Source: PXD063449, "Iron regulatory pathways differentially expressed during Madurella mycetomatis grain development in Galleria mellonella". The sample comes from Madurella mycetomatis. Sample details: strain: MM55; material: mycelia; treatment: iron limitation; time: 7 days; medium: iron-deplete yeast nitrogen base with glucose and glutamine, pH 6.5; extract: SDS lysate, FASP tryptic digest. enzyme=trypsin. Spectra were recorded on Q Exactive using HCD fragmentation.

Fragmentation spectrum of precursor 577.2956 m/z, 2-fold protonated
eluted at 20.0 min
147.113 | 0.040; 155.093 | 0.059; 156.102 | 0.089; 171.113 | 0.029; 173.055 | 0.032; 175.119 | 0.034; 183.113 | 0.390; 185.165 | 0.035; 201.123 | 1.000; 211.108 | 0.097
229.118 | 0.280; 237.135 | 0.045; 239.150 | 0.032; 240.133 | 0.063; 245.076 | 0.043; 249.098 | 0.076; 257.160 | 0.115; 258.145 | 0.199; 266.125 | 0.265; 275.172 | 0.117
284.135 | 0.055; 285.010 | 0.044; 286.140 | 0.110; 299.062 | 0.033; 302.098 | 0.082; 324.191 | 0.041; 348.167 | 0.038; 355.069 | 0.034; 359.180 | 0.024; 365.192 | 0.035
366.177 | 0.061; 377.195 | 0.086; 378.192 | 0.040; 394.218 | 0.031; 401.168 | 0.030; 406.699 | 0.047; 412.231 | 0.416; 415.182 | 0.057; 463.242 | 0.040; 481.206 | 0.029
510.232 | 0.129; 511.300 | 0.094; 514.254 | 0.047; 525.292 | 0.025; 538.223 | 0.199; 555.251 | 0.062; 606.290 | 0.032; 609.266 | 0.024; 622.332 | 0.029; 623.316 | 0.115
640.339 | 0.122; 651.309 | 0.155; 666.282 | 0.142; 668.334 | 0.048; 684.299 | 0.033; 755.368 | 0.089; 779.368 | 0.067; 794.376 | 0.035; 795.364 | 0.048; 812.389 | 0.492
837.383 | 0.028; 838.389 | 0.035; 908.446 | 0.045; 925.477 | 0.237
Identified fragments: 201.123: a2, 812.389: y7, 412.231: y3, 229.118: b2, 266.125: internal HQ, 925.477: y8, 258.145: y2-NH3, 640.339: y5, 275.172: y2, 623.316: y5-NH3, 257.160: y2-H2O, 286.140: internal LGD, 211.108: b2-H2O, 511.300: y4, 755.368: y6, 302.098: internal GDE, 366.177: internal EVH, 415.182: internal LGDE, 795.364: y7-NH3, 514.254: b5, 406.699: y7 2+, 908.446: y8-NH3, 237.135: internal VH, 245.076: internal DE, 324.191: b3-H2O, 147.113: y1, 463.242: y8 2+, 378.192: y6 2+, 348.167: internal EVH-H2O, 794.376: y7-H2O, 365.192: internal VHQ, 173.055: internal GD, 394.218: y3-H2O, 401.168: internal GDEV, 171.113: internal LG, 481.206: internal DEVH, 622.332: y5-H2O
Best hit: EVLGDEVHQK
Estimated probability: 0.99
Modified residues: none; Molecular formula: C49H80N14O18; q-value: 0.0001; From protein: Alanine--tRNA ligase (ALA1, A0A175W3M3); Taxon: Madurella mycetomatis; Precursor neutral mass: 1152.577 Da